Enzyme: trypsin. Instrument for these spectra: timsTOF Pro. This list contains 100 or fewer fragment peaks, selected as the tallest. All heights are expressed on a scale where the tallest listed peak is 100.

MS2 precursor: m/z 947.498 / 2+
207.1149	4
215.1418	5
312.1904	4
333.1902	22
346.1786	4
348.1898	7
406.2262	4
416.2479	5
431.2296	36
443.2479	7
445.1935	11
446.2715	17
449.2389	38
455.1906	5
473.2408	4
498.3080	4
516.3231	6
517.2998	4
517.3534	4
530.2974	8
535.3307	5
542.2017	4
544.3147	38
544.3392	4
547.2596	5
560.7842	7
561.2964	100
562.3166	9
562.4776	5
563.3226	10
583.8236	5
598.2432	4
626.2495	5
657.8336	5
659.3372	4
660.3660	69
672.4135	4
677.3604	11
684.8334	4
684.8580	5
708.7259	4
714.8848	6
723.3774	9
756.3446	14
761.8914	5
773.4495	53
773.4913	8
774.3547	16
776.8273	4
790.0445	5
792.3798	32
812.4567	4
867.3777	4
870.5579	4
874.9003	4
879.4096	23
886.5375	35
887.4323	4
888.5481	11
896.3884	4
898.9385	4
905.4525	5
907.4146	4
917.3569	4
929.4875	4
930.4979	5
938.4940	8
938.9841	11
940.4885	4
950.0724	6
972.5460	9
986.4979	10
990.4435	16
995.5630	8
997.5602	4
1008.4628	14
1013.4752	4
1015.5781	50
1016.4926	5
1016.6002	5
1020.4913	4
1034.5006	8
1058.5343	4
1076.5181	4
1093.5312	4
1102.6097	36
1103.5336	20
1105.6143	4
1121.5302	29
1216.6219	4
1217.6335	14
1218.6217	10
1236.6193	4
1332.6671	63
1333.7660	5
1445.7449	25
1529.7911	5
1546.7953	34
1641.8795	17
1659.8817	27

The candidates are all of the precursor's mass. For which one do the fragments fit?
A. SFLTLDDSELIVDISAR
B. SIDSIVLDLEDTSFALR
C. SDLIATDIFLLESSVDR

SFLTLDDSELIVDISAR, choice A. b and y ion matches: 22 for A, 0 for B and 0 for C.

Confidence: almost certain, 99%
Annotation:
a(2): 207.1149
y(3): 333.1902
b(3): 348.1898
b(4)-18: 431.2296
int LTLD: 443.2479
int TLDD: 445.1935
y(4): 446.2715
b(4): 449.2389
b(5)-18: 544.3147
y(5): 561.2964
b(5): 562.3166
y(12)-18^2+: 657.8336
b(6)-18: 659.3372
y(6): 660.3660
b(6): 677.3604
y(13)^2+: 723.3774
y(7): 773.4495
b(7)-18: 774.3547
b(7): 792.3798
b(8): 879.4096
y(8): 886.5375
precursor-18^2+: 938.4940
precursor-17^2+: 938.9841
b(9)-18: 990.4435
y(9)-18: 997.5602
b(9): 1008.4628
y(9): 1015.5781
y(10): 1102.6097
b(10)-18: 1103.5336
b(10): 1121.5302
b(11)-18: 1216.6219
y(11): 1217.6335
y(12): 1332.6671
y(13): 1445.7449
y(14)-17: 1529.7911
y(14): 1546.7953
y(15)-18: 1641.8795
y(15): 1659.8817